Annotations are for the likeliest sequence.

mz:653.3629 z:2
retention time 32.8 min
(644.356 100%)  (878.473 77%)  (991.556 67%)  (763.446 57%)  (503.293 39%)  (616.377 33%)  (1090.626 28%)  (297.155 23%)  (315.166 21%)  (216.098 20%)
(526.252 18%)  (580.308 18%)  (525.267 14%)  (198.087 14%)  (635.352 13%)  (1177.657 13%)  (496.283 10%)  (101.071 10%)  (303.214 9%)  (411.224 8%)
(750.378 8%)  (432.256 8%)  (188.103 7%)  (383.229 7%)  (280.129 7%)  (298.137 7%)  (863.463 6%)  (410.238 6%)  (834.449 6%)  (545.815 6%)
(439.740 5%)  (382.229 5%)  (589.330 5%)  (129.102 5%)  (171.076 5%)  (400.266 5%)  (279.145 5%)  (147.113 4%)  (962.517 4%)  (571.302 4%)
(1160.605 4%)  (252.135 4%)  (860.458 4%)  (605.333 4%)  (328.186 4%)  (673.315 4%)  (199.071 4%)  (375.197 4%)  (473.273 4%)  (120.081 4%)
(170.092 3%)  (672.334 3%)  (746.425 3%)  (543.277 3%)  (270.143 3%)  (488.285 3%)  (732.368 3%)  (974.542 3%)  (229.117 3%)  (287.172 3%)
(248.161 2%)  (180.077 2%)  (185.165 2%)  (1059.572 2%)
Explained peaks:
- 147.11: y1
- 303.21: y2
- 432.26: y3
- 503.29: y4
- 616.38: y5
- 763.45: y6
- 382.23: y6^2
- 878.47: y7
- 439.74: y7^2
- 991.56: y8
- 496.28: y8^2
- 1090.63: y9
- 545.82: y9^2
- 1177.66: y10
- 589.33: y10^2
- 216.10: b2
- 315.17: b3
- 543.28: b5
- 580.31: b10^2
- 129.10: y1-H2O
- 746.43: y6-NH3
- 860.46: y7-H2O
- 198.09: b2-H2O
- 199.07: b2-NH3
- 297.16: b3-H2O
- 298.14: b3-NH3
- 410.24: b4-H2O
- 411.22: b4-NH3
- 525.27: b5-H2O
- 526.25: b5-NH3
- 672.33: b6-H2O
- 673.32: b6-NH3
- 571.30: b10-H2O^2
- 101.07: a1
- 188.10: a2
- 287.17: a3
- 644.36: precursor-H2O^2
- 229.12: LD internal
- 328.19: VLD internal
- 120.08: F immonium
Best match: QSVLDFIAERK, probability 99%
Elemental formula: C58H96N16O18 | Calculated mass: 1304.7089 Da | Error: +1.8 ppm | Taxon: Akkermansia muciniphila | Measured neutral mass: 1304.711 Da

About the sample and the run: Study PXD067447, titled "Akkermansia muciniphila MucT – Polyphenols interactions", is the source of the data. The sample under study is from Akkermansia muciniphila ATCC BAA-835. The sample: strain: MucT (ATCC BAA-835); material: cells; medium: basal medium; treatment: vehicle control; time: 21 h. Digestion of the proteins employed trypsin. The spectra come from Orbitrap Exploris 480, and fragmentation was by HCD.